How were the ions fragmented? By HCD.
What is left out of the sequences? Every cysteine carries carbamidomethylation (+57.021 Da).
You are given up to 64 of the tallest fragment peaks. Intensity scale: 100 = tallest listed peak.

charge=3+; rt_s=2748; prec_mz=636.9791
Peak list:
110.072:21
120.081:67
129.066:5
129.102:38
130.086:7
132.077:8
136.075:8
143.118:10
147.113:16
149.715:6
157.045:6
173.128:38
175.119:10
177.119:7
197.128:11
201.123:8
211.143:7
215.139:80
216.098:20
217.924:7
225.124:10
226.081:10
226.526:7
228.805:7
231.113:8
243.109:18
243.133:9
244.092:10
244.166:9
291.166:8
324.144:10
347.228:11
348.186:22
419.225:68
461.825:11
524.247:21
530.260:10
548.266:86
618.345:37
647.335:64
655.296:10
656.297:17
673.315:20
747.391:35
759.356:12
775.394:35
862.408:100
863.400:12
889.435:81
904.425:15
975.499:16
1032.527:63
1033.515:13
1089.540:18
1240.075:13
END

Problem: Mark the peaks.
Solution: 147.113 y1, 291.166 y3, 348.186 y4, 419.225 y5, 548.266 y6, 647.335 y7, 775.394 y8, 889.435 y9, 216.098 b2, 673.315 b6, 129.102 y1-H2O, 130.086 y1-NH3, 530.260 y6-H2O, 129.066 int AG, 173.128 int TV-CO, 201.123 int TV, 243.109 int NQ, 244.092 int DQ, 120.081 F immonium

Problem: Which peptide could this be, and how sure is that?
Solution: TNTDQLFTVNQVEAGGSK
Probability correct: 99%

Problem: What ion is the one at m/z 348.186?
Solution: mz=348.186; ion=y4; description=the last 4 residues (GGSK), charge 1+

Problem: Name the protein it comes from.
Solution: DDB1- and CUL4-associated factor 4-like protein 2 (DCAF4L2, Q8NA75), residues 81 to 98.